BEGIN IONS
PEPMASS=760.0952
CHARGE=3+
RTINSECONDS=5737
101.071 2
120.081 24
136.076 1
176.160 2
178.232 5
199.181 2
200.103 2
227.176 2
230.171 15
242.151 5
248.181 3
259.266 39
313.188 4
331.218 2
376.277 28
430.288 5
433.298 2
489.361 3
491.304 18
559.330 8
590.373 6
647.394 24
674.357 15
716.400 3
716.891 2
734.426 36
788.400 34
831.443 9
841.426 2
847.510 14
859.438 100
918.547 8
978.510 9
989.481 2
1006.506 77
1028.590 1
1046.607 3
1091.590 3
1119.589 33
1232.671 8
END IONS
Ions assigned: 859.438 b6, 1006.506 b7, 734.426 y5, 788.400 b5, 1119.589 b8, 376.277 y1, 120.081 imm(F), 647.394 y4, 491.304 y2, 230.171 whole tag, 674.357 b4, 847.510 y6, 978.510 a7, 831.443 a6, 1232.671 b9, 918.547 y7, 559.330 b3, 590.373 y3, 242.151 internal LQ, 430.288 b2, 313.188 internal LQA, 1046.607 y8, 1091.590 a8, 841.426 b6-H2O, 331.218 b1, 200.103 internal QA, 989.481 b7-NH3, 227.176 internal LL, 199.181 internal LL-CO, 101.071 imm(Q), 1028.590 y8-H2O
Peptide call: (+229.16)-TVEDNAFLLQAISGVDK(+229.16), probability 99%
PTMs: a TMT 6/10/11-plex tag on the N-terminus and a TMT 6/10/11-plex tag on K17
Theoretical neutral mass: 2277.2622 Da
Bonds covered: 16 of 16
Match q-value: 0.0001
Species: Bacillus subtilis
Measured neutral mass: 2277.264 Da
Residues the ladder does not order: none

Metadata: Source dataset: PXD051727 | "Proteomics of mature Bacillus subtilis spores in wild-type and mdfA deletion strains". Sample origin: Bacillus subtilis PY79. Sample conditions: strain: PY79; material: mature spores; extract: high pH reversed-phase peptide fraction; fraction: 5. Digestion was done with trypsin. The measurements were made on Orbitrap Fusion.